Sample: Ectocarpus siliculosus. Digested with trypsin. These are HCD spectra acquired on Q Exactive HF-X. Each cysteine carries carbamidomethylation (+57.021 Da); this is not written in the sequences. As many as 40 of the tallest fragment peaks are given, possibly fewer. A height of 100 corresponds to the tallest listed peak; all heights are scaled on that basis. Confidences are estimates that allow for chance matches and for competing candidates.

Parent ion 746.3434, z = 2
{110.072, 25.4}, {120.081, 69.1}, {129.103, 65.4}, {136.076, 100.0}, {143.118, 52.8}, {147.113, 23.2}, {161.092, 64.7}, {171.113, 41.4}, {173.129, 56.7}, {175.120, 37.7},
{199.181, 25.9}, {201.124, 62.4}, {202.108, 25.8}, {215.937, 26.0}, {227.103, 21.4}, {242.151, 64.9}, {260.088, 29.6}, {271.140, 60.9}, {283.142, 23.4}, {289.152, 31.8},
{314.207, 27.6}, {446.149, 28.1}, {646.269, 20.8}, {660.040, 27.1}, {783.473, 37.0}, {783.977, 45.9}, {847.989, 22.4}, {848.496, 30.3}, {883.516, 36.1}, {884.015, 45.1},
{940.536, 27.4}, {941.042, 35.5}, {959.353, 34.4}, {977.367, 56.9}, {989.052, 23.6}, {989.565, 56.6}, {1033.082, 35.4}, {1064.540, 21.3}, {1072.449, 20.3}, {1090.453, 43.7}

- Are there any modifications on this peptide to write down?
  No reportable modification.

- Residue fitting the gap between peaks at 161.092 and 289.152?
  Gap 128.060: glutamine (Q), residue mass 128.059.

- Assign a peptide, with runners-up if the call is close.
  SGDADSIDSEIIQAA
Confidence: confident

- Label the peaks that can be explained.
  m/z 161.092: y2+
m/z 260.088: b3+
m/z 271.140: y3-H2O+
m/z 289.152: y3+
m/z 446.149: b5+
m/z 646.269: b7+
m/z 959.353: b10-H2O+
m/z 977.367: b10+
m/z 1072.449: b11-H2O+
m/z 1090.453: b11+

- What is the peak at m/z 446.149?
  At m/z 446.149 the ion is b5+, which denotes the first 5 residues (SGDAD), charge 1+.

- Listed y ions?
  y2 and y3.

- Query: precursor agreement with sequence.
  The error is -0.9 ppm relative to the theoretical m/z of 746.3441.

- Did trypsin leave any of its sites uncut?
  No missed cleavages.